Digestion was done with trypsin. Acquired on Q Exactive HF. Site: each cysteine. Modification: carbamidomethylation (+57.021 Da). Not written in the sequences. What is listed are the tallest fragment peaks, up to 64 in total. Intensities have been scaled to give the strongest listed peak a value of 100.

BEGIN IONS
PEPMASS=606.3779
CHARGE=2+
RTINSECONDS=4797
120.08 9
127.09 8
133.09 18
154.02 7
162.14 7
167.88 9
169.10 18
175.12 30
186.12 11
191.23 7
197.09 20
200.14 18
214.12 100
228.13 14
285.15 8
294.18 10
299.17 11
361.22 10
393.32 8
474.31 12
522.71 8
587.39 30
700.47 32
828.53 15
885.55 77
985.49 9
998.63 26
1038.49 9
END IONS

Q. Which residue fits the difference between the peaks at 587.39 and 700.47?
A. Here the gap is 113.08, a match for leucine or isoleucine (L/I) with its residue mass of 113.08.

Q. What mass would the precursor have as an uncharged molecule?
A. The expression (m/z − 1.00728) × 2 evaluates to 1210.741 Da.

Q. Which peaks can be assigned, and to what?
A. 175.12 y1+, 186.12 a2+, 197.09 b2-NH3+, 200.14 internal-NI-CO, 214.12 b2+, 228.13 internal-NI, 285.15 internal-NIG, 299.17 internal-IGQ, 361.22 y3+, 474.31 y4+, 587.39 y5+, 700.47 y6+, 828.53 y7+, 885.55 y8+, 998.63 y9+

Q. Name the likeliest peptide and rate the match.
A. VNIGQIILSVR
Reliability: 99%
Also possible: none in contention

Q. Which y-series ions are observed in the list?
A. y1, y3, y4, y5, y6, y7, y8 and y9.

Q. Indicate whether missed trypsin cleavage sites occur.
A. No site was missed.